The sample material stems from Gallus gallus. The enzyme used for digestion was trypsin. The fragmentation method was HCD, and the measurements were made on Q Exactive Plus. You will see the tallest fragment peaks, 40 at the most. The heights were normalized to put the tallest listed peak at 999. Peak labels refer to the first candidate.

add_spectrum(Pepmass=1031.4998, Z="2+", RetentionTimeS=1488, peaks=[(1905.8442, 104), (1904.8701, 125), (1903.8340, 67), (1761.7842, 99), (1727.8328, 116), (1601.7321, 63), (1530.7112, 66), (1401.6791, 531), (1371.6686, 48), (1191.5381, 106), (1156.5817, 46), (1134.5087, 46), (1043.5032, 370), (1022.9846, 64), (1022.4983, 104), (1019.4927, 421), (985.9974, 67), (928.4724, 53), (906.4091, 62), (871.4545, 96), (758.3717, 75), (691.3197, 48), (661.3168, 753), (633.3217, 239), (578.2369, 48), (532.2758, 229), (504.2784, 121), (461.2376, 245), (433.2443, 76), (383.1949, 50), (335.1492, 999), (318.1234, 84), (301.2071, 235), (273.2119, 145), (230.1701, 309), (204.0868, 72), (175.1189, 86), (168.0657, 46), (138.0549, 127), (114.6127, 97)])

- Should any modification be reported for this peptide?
  Yes, specifically a TMT 6/10/11-plex tag on the N-terminus, carbamidomethylation on C2 and carbamidomethylation on C15.

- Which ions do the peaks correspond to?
  y1 at 175.1189 | whole tag at 230.1701 | a1 at 273.2119 | b1 at 301.2071 | y2-NH3 at 318.1234 | y2 at 335.1492 | internal PLGD at 383.1949 | a2 at 433.2443 | b2 at 461.2376 | a3 at 504.2784 | b3 at 532.2758 | y4 at 578.2369 | a4 at 633.3217 | b4 at 661.3168 | y5 at 691.3197 | b5 at 758.3717 | b6 at 871.4545 | y7 at 906.4091 | b7 at 928.4724 | y8 at 1019.4927 | parent-H2O++ at 1022.4983 | parent-NH3++ at 1022.9846 | b8 at 1043.5032 | y9 at 1134.5087 | b9 at 1156.5817 | y10 at 1191.5381 | b11 at 1371.6686 | y12 at 1401.6791 | y13 at 1530.7112 | b14 at 1727.8328 | y15 at 1761.7842

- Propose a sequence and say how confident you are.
  (tmt)-AC(cam)AEPLGDLSQLQDC(cam)R - almost certain, 99%

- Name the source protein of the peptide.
  Nuclear mitotic apparatus protein 1 (NUMA1, A0A8V0XFM5), residues 234 to 249 (other genes whose proteins hold it: 1).

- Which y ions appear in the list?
  y1, y2, y4, y5, y7, y8, y9, y10, y12, y13 and y15.

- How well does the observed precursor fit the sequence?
  The error is +1.4 ppm relative to the theoretical m/z of 1031.4984.

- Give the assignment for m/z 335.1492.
  You are looking at y2 at m/z 335.1492, which corresponds to the last 2 residues (CR), charge 1+.